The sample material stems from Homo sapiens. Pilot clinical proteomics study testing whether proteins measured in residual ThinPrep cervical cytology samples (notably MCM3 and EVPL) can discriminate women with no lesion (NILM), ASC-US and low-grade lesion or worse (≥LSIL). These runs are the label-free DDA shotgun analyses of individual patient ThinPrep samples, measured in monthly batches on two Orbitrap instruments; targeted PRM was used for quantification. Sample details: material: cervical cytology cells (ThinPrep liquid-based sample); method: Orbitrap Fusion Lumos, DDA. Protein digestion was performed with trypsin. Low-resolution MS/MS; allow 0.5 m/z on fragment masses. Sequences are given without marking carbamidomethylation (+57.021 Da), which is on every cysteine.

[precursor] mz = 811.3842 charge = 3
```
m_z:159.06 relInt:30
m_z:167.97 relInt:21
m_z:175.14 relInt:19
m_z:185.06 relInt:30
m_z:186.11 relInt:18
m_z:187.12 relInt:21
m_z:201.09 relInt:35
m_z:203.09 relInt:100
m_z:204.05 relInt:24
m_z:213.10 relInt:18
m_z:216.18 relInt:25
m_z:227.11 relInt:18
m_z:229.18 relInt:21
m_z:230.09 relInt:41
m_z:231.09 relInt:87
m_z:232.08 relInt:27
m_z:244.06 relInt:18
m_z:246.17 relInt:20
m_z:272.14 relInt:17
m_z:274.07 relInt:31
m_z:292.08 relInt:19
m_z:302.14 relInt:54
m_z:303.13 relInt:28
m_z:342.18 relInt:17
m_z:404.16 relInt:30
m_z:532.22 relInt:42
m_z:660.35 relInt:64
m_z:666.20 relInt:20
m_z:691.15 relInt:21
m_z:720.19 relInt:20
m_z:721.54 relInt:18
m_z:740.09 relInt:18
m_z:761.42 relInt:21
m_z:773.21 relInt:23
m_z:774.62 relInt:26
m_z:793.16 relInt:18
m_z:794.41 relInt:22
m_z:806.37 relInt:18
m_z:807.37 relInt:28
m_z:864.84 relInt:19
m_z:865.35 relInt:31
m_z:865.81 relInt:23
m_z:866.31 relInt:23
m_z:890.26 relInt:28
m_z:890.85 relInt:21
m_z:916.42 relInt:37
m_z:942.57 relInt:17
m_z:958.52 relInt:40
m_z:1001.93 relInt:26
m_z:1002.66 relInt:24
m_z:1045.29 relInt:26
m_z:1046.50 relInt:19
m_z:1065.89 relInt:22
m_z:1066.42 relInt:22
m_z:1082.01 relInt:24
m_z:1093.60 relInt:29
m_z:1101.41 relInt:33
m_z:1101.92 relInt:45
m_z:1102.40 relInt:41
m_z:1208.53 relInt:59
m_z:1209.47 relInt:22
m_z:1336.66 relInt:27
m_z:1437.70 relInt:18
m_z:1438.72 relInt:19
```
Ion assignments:
175.14 y1 +R
232.08 y2 +G
303.13 y3 +A
404.16 y4 +T
532.22 y5 +Q
660.35 y6 +Q
916.42 y8 +E[Methyl]L
1208.53 y10 +YE
1336.66 y11 +K
1437.70 y12 +T
865.35 y14(2+) +YQ
1001.93 y16(2+) +SW
1066.42 y17(2+) +E
1101.92 y18(2+) +A
231.09 b2 +TE
302.14 b3 +A
216.18 b4(2+) +E
213.10 b2-H2O
203.09 a2
274.07 a3
159.06 imm. W
1209.47 y10 M+1
1438.72 y12 M+1
Sequences that fit:
1. TEAESWYQTKYEE[Methyl]LQQTAGR - probable
PTMs: methylation on E13 | Error: +0.7 ppm | Residues the ladder does not order: T1-E2, S5-W6, Y7-Q8, Y11-E12, E13-L14